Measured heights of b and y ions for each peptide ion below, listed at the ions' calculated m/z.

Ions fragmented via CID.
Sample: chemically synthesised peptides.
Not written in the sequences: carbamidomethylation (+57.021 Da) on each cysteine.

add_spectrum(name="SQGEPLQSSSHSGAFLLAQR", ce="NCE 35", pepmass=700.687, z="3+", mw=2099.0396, peak_list={849.95: (100, "y16++"), 942.98: (100, "y18++"), 680.85: (8, "y13++"), 402.16: (7, "b4"), 914.42: (7, "b9"), 677.31: (6, "b14++"), 216.10: (5, "b2"), 374.21: (3, "y3"), 487.30: (3, "y4"), 600.38: (3, "y5"), 637.34: (3, "y12++"), 744.88: (3, "y14++"), 801.42: (3, "y15++"), 807.38: (3, "b16++"), 273.12: (2, "b3"), 747.45: (2, "y6"), 750.84: (2, "b15++"), 863.92: (2, "b17++"), 875.51: (2, "y8"), 613.28: (1, "b12++"), 962.54: (1, "y9"), 963.47: (1, "b19++")})

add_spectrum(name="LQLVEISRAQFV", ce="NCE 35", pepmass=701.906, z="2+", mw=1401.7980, peak_list={643.37: (100, "b11++"), 1138.66: (53, "b10"), 569.83: (33, "b10++"), 949.51: (30, "y8"), 939.56: (29, "b8"), 1010.60: (25, "b9"), 265.15: (19, "y2"), 620.35: (18, "y5"), 1161.66: (16, "y10"), 1048.58: (15, "y9"), 820.47: (13, "y7"), 355.23: (11, "b3"), 242.15: (10, "b2"), 707.38: (10, "y6"), 454.30: (8, "b4"), 464.25: (7, "y4"), 583.34: (7, "b5"), 783.46: (5, "b7"), 393.21: (4, "y3"), 470.28: (2, "b8++"), 505.80: (2, "b9++"), 581.33: (2, "y10++"), 645.36: (2, "y11++")})

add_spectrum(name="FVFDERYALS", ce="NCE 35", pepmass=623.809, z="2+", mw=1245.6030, peak_list={571.29: (100, "b9++"), 1000.47: (42, "y8"), 1028.48: (35, "b8"), 514.75: (24, "b8++"), 219.13: (19, "y2"), 500.74: (15, "y8++"), 247.14: (11, "b2"), 853.41: (10, "y7"), 609.34: (7, "y5"), 509.24: (6, "b4"), 738.38: (6, "y6"), 794.38: (5, "b6"), 397.70: (4, "b6++"), 957.45: (4, "b7"), 1141.57: (4, "b9"), 394.21: (3, "b3"), 453.23: (3, "y4"), 550.27: (3, "y9++"), 479.23: (1, "b7++"), 638.28: (1, "b5")})

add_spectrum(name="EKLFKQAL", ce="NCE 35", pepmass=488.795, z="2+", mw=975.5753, peak_list={719.45: (100, "y6"), 606.36: (61, "y5"), 423.25: (52, "b7++"), 459.29: (45, "y4"), 424.27: (44, "y7++"), 371.23: (30, "b3"), 845.49: (15, "b7"), 203.14: (14, "y2"), 518.30: (14, "b4"), 258.14: (11, "b2"), 331.20: (11, "y3"), 387.73: (10, "b6++"), 646.39: (9, "b5"), 774.45: (7, "b6"), 360.23: (3, "y6++"), 230.15: (2, "y4++"), 259.65: (2, "b4++"), 323.70: (2, "b5++"), 847.54: (2, "y7"), 303.68: (1, "y5++")})

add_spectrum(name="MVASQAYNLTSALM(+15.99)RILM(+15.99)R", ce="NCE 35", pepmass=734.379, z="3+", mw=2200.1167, peak_list={986.01: (100, "y17++"), 950.49: (28, "y16++"), 842.95: (20, "y14++"), 807.43: (13, "y13++"), 906.98: (13, "y15++"), 1035.58: (6, "y8"), 978.47: (5, "b9"), 231.12: (3, "b2"), 302.15: (3, "b3"), 588.28: (2, "b6"), 668.88: (2, "y11++"), 517.24: (1, "b5"), 725.90: (1, "y12++")})

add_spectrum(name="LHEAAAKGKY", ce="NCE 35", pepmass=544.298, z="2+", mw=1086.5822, peak_list={453.76: (100, "b9++"), 837.45: (80, "y8"), 251.15: (69, "b2"), 487.76: (49, "y9++"), 380.19: (36, "b3"), 708.40: (34, "y7"), 367.20: (11, "y3"), 522.27: (11, "b5"), 566.33: (11, "y5"), 637.37: (11, "y6"), 593.30: (10, "b6"), 721.40: (9, "b7"), 451.23: (7, "b4"), 495.29: (6, "y4"), 310.18: (3, "y2"), 778.42: (3, "b8"), 297.16: (1, "b6++")})

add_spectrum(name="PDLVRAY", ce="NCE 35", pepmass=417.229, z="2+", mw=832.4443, peak_list={621.37: (100, "y5"), 213.09: (57, "b2"), 409.22: (55, "y3"), 736.40: (51, "y6"), 508.29: (47, "y4"), 326.17: (46, "b3"), 581.34: (6, "b5"), 652.38: (6, "b6"), 182.08: (5, "y1"), 291.17: (5, "b5++"), 253.12: (4, "y2"), 368.70: (3, "y6++"), 254.65: (2, "y4++"), 425.24: (2, "b4")})

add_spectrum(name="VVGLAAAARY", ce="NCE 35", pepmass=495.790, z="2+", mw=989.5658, peak_list={622.33: (100, "y6"), 405.25: (99, "b9++"), 792.44: (98, "y8"), 551.29: (70, "y5"), 480.26: (54, "y4"), 809.50: (49, "b9"), 440.29: (47, "b5"), 369.25: (39, "b4"), 409.22: (37, "y3"), 199.14: (24, "b2"), 582.36: (24, "b7"), 511.32: (21, "b6"), 446.26: (19, "y9++"), 256.17: (16, "b3"), 182.08: (14, "y1"), 338.18: (14, "y2"), 396.72: (10, "y8++"), 653.40: (10, "b8"), 735.41: (7, "y7"), 311.67: (3, "y6++"), 368.21: (3, "y7++"), 891.50: (3, "y9")})

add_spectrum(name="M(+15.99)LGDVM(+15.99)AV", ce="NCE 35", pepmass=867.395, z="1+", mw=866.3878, peak_list={750.32: (100, "b7"), 679.28: (59, "b6"), 532.24: (52, "b5"), 433.18: (22, "b4"), 607.28: (14, "y6"), 336.16: (12, "y3"), 435.23: (10, "y4"), 318.15: (5, "b3"), 550.25: (2, "y5"), 720.36: (2, "y7"), 261.13: (1, "b2")})

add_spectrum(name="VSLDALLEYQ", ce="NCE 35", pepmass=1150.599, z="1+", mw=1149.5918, peak_list={1004.53: (100, "b9"), 841.47: (58, "b8"), 712.42: (21, "b7"), 552.27: (10, "y4"), 599.34: (8, "b6"), 665.35: (8, "y5"), 736.39: (5, "y6"), 964.50: (5, "y8"), 851.41: (3, "y7"), 415.22: (1, "b4")})

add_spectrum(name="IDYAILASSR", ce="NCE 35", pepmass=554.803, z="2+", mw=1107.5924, peak_list={533.30: (100, "y5"), 420.22: (54, "y4"), 349.18: (41, "y3"), 463.22: (41, "b4"), 576.30: (36, "b5"), 646.39: (36, "y6"), 689.39: (36, "b6"), 760.42: (32, "b7"), 880.49: (27, "y8"), 717.43: (17, "y7"), 847.46: (14, "b8"), 392.18: (11, "b3"), 262.15: (10, "y2"), 440.75: (10, "y8++"), 229.12: (7, "b2"), 498.26: (6, "y9++"), 995.52: (4, "y9"), 175.12: (2, "y1")})